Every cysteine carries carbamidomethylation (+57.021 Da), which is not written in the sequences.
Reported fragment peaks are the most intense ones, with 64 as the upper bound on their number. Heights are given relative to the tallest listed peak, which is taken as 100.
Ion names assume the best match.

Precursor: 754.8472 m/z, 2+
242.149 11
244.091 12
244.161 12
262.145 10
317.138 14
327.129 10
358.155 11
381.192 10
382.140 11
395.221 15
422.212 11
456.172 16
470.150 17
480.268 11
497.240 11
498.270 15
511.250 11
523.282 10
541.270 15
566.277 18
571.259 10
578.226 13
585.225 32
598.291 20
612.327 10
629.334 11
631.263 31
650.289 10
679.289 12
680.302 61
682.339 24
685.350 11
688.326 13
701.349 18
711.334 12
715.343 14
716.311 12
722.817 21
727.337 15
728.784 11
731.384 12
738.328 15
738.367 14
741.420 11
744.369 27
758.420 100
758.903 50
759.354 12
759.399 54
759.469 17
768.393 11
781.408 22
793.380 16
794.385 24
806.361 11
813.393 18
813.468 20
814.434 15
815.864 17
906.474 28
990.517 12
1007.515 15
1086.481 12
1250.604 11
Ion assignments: 680.302 = y5, 793.380 = y6, 906.474 = y7, 1007.515 = y8, 1250.604 = y11, 716.311 = b7, 1086.481 = b10, 585.225 = b6-H2O
Shortlist:
  EEGADTLIEQM(ox)TR: almost certain
Elemental formula: C60H101N17O26S
Precursor mass error: -1.7 ppm
Matched intensity: 16%
Bond coverage: 6 of 12
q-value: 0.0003
Neutral mass: 1507.680 Da

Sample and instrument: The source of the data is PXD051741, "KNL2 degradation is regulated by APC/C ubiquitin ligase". Organism of origin: Arabidopsis thaliana. Recorded for this sample: extract: IgG bead affinity purification, in-gel tryptic digest. The proteins underwent trypsin digestion. MS instrument: maXis.